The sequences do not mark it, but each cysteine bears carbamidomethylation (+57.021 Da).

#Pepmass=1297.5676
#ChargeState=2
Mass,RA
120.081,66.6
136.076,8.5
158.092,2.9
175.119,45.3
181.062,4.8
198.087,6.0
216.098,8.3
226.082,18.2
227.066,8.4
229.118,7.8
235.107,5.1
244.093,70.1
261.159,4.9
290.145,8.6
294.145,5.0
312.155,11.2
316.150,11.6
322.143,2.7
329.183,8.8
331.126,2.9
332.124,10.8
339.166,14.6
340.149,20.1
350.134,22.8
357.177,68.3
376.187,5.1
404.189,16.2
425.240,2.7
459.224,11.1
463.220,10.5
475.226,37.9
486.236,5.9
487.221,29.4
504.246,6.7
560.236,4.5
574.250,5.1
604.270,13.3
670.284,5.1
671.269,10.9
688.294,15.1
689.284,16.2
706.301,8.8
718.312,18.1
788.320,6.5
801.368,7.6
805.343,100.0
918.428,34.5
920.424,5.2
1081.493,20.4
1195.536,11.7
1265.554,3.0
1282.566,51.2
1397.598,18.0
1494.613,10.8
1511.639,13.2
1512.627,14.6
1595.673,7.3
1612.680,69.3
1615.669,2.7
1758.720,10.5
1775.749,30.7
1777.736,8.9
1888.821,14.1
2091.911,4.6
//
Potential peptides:
  QDIFSDLYTNDSNYISNEANDR [very strong, 99%]
Chemical formula: C109H160N30O44; Theoretical neutral mass: 2593.1205 Da; Precursor error: +0.1 ppm; Observed mass: 2593.121 Da; Order not fixed by the main ion series: Q1-D2, S5-D6
Interpreted peaks: 175.119 y1, 290.145 y2, 404.189 y3, 475.226 y4, 604.270 y5, 718.312 y6, 805.343 y7, 918.428 y8, 1081.493 y9, 1195.536 y10, 1282.566 y11, 1397.598 y12, 1511.639 y13, 1612.680 y14, 1775.749 y15, 1888.821 y16, 244.093 b2, 357.177 b3, 504.246 b4, 706.301 b6, 158.092 y1-NH3, 788.320 y7-NH3, 1494.613 y13-NH3, 1758.720 y15-NH3, 226.082 b2-H2O, 227.066 b2-NH3, 339.166 b3-H2O, 340.149 b3-NH3, 486.236 b4-H2O, 487.221 b4-NH3, 574.250 b5-NH3, 688.294 b6-H2O, 689.284 b6-NH3, 216.098 a2, 329.183 a3, 229.118 internal DI, 235.107 internal FS, 261.159 internal IF, 316.150 internal SDL, 331.126 internal TND, 332.124 internal FSD-H2O, 350.134 internal FSD, 376.187 internal DIF, 463.220 internal DIFS, 120.081 imm F, 136.076 imm Y

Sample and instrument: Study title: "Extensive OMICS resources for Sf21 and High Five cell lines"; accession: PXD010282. Organisms in this study: Spodoptera frugiperda and Trichoplusia ni. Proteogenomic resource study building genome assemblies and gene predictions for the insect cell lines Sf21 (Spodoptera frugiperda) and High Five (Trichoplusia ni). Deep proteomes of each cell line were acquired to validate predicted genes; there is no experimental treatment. Recorded for this sample: strain: Sf21; material: cells; extract: tryptic peptides, high pH reversed-phase prefractionated; method: MaxQuant Andromeda peak list, HCD FTMS. For digestion, trypsin was used. Multiply charged fragments may be listed at their singly charged m/z, since the data were charge-deconvoluted.